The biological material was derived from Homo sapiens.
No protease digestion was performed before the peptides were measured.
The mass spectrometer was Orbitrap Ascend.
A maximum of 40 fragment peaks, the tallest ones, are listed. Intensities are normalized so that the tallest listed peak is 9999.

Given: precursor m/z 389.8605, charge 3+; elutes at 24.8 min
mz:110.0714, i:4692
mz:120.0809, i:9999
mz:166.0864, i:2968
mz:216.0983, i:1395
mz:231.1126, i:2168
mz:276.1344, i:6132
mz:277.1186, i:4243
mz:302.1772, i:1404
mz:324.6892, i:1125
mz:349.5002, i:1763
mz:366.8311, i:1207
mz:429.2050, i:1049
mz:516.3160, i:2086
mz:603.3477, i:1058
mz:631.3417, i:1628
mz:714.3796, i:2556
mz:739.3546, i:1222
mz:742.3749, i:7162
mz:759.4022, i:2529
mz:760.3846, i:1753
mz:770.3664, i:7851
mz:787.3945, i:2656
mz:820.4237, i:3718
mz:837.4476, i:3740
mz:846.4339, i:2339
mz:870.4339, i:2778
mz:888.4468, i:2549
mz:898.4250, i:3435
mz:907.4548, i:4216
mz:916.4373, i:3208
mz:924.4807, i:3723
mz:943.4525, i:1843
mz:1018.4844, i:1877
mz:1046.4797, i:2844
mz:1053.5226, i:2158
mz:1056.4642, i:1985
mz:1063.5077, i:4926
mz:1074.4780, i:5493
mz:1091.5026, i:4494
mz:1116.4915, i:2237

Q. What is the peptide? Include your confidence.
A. NESHRLHQF (near certain)

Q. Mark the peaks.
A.
110.0714 imm H
120.0809 imm F
166.0864 y1
216.0983 a2
276.1344 y2-18
277.1186 y2-17
429.2050 b7-17^2
820.4237 y6-17
837.4476 y6
907.4548 y7-17
924.4807 y7
1053.5226 y8